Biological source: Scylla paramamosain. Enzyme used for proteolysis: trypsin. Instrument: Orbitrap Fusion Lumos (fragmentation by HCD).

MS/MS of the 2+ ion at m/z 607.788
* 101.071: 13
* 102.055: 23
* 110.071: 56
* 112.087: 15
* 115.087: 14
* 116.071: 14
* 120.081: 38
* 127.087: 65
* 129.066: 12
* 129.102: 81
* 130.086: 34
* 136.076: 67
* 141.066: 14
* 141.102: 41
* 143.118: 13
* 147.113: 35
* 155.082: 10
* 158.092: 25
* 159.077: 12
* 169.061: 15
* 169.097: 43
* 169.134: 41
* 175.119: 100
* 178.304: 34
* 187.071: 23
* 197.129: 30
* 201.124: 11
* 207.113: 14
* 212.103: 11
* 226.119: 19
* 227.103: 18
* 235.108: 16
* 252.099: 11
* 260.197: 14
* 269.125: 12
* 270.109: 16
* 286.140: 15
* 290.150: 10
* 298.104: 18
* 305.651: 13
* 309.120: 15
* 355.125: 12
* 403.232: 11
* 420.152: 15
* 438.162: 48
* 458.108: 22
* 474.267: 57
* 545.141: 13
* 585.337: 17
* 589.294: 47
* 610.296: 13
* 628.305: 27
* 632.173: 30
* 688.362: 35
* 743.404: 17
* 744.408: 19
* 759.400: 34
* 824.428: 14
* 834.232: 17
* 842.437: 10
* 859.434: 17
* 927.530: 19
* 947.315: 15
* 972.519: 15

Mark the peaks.
175.119  y1 +R
403.232  y3 +VE
474.267  y4 +A
589.294  y5 +D
688.362  y6 +V
759.400  y7 +A
169.061  b2 +(pyro)-QG
298.104  b3 +E
355.125  b4 +G
158.092  y1-NH3
842.437  y8-H2O
438.162  b5-H2O
141.066  a2
270.109  a3
286.140  AVD internal
101.071  imm(Q)
102.055  imm(E)
112.087  imm(R-NH3)

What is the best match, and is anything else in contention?
  (pyro)-QGEGTAVDAVER: 99%

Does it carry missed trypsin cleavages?
There are none.

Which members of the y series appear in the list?
y1, y3, y4, y5, y6 and y7.